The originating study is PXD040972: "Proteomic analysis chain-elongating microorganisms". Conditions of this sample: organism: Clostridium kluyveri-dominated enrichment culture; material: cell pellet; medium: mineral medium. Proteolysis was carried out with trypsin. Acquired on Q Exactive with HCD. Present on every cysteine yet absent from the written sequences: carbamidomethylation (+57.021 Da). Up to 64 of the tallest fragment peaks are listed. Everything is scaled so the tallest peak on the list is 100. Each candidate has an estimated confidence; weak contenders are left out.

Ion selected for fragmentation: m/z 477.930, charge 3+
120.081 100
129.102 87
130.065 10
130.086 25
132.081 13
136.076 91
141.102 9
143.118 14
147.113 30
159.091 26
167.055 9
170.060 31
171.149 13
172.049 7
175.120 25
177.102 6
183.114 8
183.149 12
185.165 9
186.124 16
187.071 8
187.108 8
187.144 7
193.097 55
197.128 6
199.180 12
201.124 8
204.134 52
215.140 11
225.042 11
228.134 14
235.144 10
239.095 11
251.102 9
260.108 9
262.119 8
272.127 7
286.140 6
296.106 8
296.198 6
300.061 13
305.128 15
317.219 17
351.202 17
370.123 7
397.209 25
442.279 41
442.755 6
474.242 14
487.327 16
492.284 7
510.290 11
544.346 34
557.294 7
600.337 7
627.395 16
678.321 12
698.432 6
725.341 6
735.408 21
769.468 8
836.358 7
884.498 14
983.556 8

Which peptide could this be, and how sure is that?
#1 WYVVDAAGKPLGR, high

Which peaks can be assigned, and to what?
{"136.076": "immonium Y", "442.279": "y4", "159.091": "immonium W", "175.120": "y1", "627.395": "y6", "884.498": "y9", "983.556": "y10", "769.468": "y8", "492.284": "y10^2", "286.140": "VDA internal", "698.432": "y7", "442.755": "y9^2"}
Probable second peptide in the scan: KIGEEANFGGLLGK [z=3] - y1 147.113, y2 204.134, y3 317.219, y5 487.327, y6 544.346, b5 557.294